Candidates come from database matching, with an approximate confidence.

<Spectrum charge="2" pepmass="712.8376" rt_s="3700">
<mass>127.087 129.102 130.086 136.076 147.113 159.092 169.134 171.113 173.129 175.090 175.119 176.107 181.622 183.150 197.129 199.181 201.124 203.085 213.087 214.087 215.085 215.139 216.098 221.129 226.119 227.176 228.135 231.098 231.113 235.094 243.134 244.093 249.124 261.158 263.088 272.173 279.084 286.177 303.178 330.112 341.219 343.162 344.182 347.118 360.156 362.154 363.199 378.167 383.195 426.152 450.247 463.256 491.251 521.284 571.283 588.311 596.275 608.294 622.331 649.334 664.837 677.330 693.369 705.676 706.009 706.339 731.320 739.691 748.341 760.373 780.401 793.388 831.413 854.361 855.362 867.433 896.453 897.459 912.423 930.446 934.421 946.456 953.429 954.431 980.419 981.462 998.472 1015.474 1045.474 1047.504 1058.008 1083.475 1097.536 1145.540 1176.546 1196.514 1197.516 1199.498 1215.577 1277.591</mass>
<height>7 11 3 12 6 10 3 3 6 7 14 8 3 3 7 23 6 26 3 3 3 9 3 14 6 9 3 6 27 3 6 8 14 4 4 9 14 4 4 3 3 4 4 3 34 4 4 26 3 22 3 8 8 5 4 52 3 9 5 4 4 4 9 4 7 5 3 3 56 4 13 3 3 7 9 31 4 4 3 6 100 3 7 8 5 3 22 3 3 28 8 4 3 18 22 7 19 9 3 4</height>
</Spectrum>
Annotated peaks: 159.092 -> imm W, 175.119 -> y(1), 213.087 -> internal TE-18, 215.139 -> internal EI-28, 216.098 -> internal QS, 221.129 -> a(2), 226.119 -> internal PQ, 231.098 -> internal TE, 231.113 -> b(2)-18, 243.134 -> internal EI, 249.124 -> b(2), 344.182 -> internal TEI, 347.118 -> internal WC[Carbamidomethyl], 360.156 -> b(3)-18, 363.199 -> y(3), 378.167 -> b(3), 463.256 -> a(4), 491.251 -> b(4), 571.283 -> y(5)-17, 588.311 -> y(5), 649.334 -> a(5), 677.330 -> b(5), 731.320 -> y(6)-17, 748.341 -> y(6), 934.421 -> b(7), 1047.504 -> y(8), 1176.546 -> y(9), 1277.591 -> y(10)
Ranking:
1) FTEIWC[Carbamidomethyl]PQSTR [99%]
Modified residues: carbamidomethylation on C6; Theoretical neutral mass: 1423.6554 Da; Precursor error: +3.7 ppm; Cleavages seen: 9 of 10
Further peaks fit a co-eluting peptide: M[Oxidation]MFMSSATAFQR/2 at m/z 712.31, with 279.084 -> b(2), 303.178 -> y(2), 426.152 -> b(3), 450.247 -> y(3), 521.284 -> y(4), 622.331 -> y(5), 693.369 -> y(6), 780.401 -> y(7), 867.433 -> y(8), 998.472 -> y(9), 1145.540 -> y(10)

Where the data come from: Derived from Cricetulus griseus. The sample: strain: CHO-K1GS (non-antibody producing); material: cell pellet; medium: CD FortiCHO with 4 mM L-glutamine; treatment: cycloheximide before harvest; dose: 100 µg/ml for 5 min; time: 96 h (exponential phase). Digestion: trypsin. Precursors were fragmented using HCD; instrument: Orbitrap Eclipse.